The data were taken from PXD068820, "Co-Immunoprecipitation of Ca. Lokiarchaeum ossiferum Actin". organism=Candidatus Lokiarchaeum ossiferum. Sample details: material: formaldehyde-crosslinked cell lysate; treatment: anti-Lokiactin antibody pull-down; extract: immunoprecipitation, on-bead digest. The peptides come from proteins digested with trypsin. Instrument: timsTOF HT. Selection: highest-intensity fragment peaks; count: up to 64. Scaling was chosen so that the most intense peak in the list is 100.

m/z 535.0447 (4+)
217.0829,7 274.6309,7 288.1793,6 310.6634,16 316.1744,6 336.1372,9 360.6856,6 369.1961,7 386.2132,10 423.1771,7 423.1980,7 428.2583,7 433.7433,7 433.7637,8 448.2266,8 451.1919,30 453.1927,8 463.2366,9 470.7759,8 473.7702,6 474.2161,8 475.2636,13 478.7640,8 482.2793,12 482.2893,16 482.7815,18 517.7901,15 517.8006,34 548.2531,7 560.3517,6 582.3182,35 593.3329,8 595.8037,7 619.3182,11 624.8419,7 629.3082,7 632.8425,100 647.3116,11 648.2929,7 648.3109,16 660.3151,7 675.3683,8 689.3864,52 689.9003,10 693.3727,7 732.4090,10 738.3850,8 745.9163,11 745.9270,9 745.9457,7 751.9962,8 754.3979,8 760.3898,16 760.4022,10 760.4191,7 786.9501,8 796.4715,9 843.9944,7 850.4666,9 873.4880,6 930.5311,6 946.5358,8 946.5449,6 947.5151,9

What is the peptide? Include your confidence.
PSEHPVLLTEAPLNPRPNR (99%)

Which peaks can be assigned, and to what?
- y3 +PNR, 386.2132
- y7++, 433.7433
- y8++ +P, 482.2793
- y9++ +A, 517.8006
- y10++ +E, 582.3182
- y11++ +T, 632.8425
- y12++ +L, 689.3864
- y13++ +L, 745.9270
- y15++ +PV, 843.9944
- b4, 451.1919
- b5 +P, 548.2531
- b5++, 274.6309
- b6 +V, 647.3116
- b7 +L, 760.4022
- b8 +L, 873.4880
- y8-NH3, 946.5358
- y8-NH3++, 473.7702
- y14-NH3++, 786.9501
- b6-H2O, 629.3082
- b9-H2O++, 478.7640
- a4, 423.1980
- a6, 619.3182
- a7, 732.4090
- internal SE, 217.0829